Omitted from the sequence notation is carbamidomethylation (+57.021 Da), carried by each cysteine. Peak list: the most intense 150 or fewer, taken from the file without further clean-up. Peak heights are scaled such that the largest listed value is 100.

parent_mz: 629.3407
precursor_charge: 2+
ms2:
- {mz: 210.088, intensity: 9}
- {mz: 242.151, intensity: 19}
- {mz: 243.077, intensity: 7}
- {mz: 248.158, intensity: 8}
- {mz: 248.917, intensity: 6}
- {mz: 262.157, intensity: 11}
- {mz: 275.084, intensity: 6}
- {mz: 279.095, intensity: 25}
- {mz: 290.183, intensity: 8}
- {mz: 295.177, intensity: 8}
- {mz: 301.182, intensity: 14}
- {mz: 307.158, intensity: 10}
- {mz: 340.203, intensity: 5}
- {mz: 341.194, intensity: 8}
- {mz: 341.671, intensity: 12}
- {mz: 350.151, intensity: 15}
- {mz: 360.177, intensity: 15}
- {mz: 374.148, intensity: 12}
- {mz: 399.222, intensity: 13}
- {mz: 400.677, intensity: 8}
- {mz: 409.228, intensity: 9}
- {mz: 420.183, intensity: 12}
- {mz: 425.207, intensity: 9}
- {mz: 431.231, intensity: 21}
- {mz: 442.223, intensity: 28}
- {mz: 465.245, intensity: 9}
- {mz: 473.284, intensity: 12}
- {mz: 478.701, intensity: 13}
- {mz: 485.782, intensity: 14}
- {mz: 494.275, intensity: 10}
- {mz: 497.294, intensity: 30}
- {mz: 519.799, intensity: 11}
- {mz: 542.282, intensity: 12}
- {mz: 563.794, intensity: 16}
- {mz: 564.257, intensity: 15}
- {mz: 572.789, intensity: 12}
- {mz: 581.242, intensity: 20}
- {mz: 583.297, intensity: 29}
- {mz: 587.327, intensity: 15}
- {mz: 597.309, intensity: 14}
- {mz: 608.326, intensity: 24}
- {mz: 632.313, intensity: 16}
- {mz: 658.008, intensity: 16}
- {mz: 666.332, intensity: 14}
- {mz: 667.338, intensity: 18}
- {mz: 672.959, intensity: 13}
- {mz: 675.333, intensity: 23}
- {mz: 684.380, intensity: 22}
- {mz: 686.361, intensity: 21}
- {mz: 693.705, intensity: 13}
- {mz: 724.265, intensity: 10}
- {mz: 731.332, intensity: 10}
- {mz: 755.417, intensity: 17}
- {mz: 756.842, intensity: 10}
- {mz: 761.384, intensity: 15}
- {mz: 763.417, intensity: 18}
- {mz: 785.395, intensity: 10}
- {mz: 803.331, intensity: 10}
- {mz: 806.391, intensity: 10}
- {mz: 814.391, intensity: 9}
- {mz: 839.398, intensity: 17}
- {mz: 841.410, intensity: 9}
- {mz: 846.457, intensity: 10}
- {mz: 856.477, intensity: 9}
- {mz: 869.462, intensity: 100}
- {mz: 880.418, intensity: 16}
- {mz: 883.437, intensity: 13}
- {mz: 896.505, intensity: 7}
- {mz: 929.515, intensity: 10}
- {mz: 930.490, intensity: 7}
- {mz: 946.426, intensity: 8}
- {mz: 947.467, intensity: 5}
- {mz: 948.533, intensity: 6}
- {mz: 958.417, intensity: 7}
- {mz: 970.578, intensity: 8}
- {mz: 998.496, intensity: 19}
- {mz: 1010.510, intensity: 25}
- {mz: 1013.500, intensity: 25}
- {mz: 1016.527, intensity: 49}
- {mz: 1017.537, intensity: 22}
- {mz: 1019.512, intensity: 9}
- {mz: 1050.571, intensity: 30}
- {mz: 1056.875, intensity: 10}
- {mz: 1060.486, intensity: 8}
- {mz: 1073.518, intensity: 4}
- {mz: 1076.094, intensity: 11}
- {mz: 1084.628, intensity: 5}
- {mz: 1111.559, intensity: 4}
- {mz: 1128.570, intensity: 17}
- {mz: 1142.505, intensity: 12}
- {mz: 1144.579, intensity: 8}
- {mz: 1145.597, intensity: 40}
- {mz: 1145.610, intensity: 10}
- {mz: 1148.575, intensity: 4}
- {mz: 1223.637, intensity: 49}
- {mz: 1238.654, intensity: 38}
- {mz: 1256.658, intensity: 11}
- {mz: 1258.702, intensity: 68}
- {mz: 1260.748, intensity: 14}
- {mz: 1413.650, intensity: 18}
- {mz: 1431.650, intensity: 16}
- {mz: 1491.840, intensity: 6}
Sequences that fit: {"IQFNAHIWTK": "99%"}
Monoisotopic mass: 1256.6666 Da
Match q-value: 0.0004
Protein match: Oxysterol-binding protein-related protein 9 (Osbpl9, A2A8Z1)
Protein's organism: Mus musculus
Order not fixed by the main ion series: H6-W8
Interpreted peaks:
ion	m/z
y2	248.158
y5	684.380
y6	755.417
y7	869.462
y8	1016.527
y9	1144.579
y9^2	572.789
b2	242.151
b8	1010.510
b9	1111.559
y8-H2O	998.496
y9-H2O^2	563.794
y8 iso1	1017.537

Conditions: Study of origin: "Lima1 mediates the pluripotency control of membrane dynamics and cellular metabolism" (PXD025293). The sample was sourced from Mus musculus. Recorded for this sample: treatment: proximity-dependent biotinylation of Lima1 interactors; extract: anti-biotin antibody enrichment of biotinylated peptides. The sample was digested using trypsin. Measured on timsTOF Pro. The software merged each recognised isotope cluster into one peak at charge 1.